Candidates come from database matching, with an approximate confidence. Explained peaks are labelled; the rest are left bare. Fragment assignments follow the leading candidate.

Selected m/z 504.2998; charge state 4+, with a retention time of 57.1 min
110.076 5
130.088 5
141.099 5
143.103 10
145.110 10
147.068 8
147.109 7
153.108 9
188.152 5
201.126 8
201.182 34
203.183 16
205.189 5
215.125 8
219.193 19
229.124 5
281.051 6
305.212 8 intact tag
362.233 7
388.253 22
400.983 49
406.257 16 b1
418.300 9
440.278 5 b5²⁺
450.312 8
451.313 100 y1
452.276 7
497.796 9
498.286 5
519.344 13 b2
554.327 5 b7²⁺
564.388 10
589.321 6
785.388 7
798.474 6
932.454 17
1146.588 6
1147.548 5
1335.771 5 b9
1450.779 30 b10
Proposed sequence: [iTRAQ8plex]-TLFGRDLLDDLK[iTRAQ8plex] - 0.99
Mods: an iTRAQ 8-plex tag on the N-terminus and an iTRAQ 8-plex tag on K12 | Precursor error: -0.9 ppm | Bonds covered: 7 of 11 | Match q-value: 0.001 | From protein: Annexin A5 (ANXA5, P08758) | Organism: Homo sapiens

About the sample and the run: The specimen is from Homo sapiens. Cell lysate proteins digested and fractionated (apparently cation exchange, CEX fractions); 85 min LC gradient on a TripleTOF 5600. Recorded for this sample: strain: Calu-3; material: cells. For digestion, trypsin was used. The experiment used TripleTOF 5600 as its mass spectrometer.